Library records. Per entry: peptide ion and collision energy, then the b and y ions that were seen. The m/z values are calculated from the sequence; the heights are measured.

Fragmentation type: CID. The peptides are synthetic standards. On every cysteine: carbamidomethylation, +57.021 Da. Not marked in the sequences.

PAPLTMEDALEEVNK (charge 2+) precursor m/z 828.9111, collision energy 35
1. 261.156 | 1 <y2>
2. 266.150 | 1 <b3>
3. 360.224 | 2 <y3>
4. 379.234 | 2 <b4>
5. 480.282 | 1 <b5>
6. 489.267 | 4 <y4>
7. 589.274 | 1 <y10++>
8. 611.322 | 2 <b6>
9. 618.309 | 5 <y5>
10. 639.798 | 1 <y11++>
11. 696.340 | 1 <y12++>
12. 731.393 | 3 <y6>
13. 740.365 | 3 <b7>
14. 744.866 | 100 <y13++>
15. 780.385 | 5 <y14++>
16. 802.430 | 5 <y7>
17. 855.392 | 3 <b8>
18. 917.457 | 7 <y8>
19. 926.429 | 1 <b9>
20. 1039.513 | 3 <b10>
21. 1046.500 | 8 <y9>
22. 1168.555 | 4 <b11>
23. 1177.541 | 8 <y10>
24. 1278.588 | 12 <y11>
25. 1297.598 | 2 <b12>
26. 1391.672 | 1 <y12>
27. 1396.667 | 3 <b13>
28. 1488.725 | 7 <y13>
29. 1510.709 | 1 <b14>
30. 1559.762 | 1 <y14>

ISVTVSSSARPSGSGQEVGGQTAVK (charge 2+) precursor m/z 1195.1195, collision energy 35
1. 401.239 | 1 <b4>
2. 418.266 | 6 <y4>
3. 546.325 | 2 <y5>
4. 587.340 | 1 <b6>
5. 603.346 | 5 <y6>
6. 609.310 | 1 <y13++>
7. 615.328 | 1 <b13++>
8. 660.367 | 21 <y7>
9. 701.352 | 2 <y15++>
10. 751.384 | 2 <b16++>
11. 759.436 | 21 <y8>
12. 761.404 | 2 <b8>
13. 779.403 | 1 <y16++>
14. 814.921 | 2 <y17++>
15. 815.905 | 2 <b17++>
16. 832.441 | 2 <b9>
17. 858.437 | 5 <y18++>
18. 888.479 | 5 <y9>
19. 893.950 | 1 <b19++>
20. 901.953 | 4 <y19++>
21. 988.542 | 100 <b10>
22. 995.003 | 13 <y21++>
23. 1016.537 | 3 <y10>
24. 1037.014 | 5 <b22++>
25. 1073.559 | 6 <y11>
26. 1085.595 | 5 <b11>
27. 1138.578 | 9 <y24++>
28. 1160.591 | 6 <y12>
29. 1217.612 | 6 <y13>
30. 1229.648 | 7 <b13>
31. 1304.644 | 2 <y14>
32. 1316.680 | 11 <b14>
33. 1373.702 | 8 <b15>
34. 1401.697 | 44 <y15>
35. 1501.760 | 19 <b16>
36. 1557.798 | 12 <y16>
37. 1628.835 | 11 <y17>
38. 1630.803 | 46 <b17>
39. 1715.867 | 10 <y18>
40. 1729.871 | 52 <b18>
41. 1843.914 | 9 <b20>
42. 1971.973 | 11 <b21>
43. 1989.000 | 3 <y21>

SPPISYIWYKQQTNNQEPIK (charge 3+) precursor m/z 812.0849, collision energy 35
1. 260.197 | 1 <y2>
2. 282.145 | 3 <b3>
3. 357.250 | 8 <y3>
4. 395.229 | 7 <b4>
5. 421.722 | 1 <y7++>
6. 472.246 | 1 <y8++>
7. 482.261 | 5 <b5>
8. 486.292 | 4 <y4>
9. 536.275 | 1 <y9++>
10. 600.304 | 4 <y10++>
11. 614.351 | 2 <y5>
12. 618.327 | 1 <b10++>
13. 645.324 | 7 <b6>
14. 682.356 | 2 <b11++>
15. 728.394 | 6 <y6>
16. 745.884 | 18 <y12++>
17. 746.385 | 26 <b12++>
18. 758.408 | 14 <b7>
19. 796.909 | 1 <b13++>
20. 838.923 | 28 <y13++>
21. 842.437 | 9 <y7>
22. 853.930 | 1 <b14++>
23. 895.465 | 53 <y14++>
24. 910.952 | 1 <b15++>
25. 943.484 | 13 <y8>
26. 944.488 | 13 <b8>
27. 974.981 | 4 <b16++>
28. 976.997 | 60 <y15++>
29. 1020.513 | 100 <y16++>
30. 1039.503 | 11 <b17++>
31. 1071.543 | 7 <y9>
32. 1077.055 | 44 <y17++>
33. 1107.551 | 9 <b9>
34. 1125.581 | 7 <y18++>
35. 1144.571 | 8 <b19++>
36. 1174.108 | 1 <y19++>
37. 1199.601 | 5 <y10>
38. 1235.646 | 3 <b10>
39. 1327.696 | 1 <y11>
40. 1363.704 | 2 <b11>
41. 1490.760 | 1 <y12>
42. 1491.763 | 1 <b12>
43. 1592.811 | 1 <b13>
44. 1676.839 | 1 <y13>
45. 1706.854 | 1 <b14>
46. 1789.923 | 1 <y14>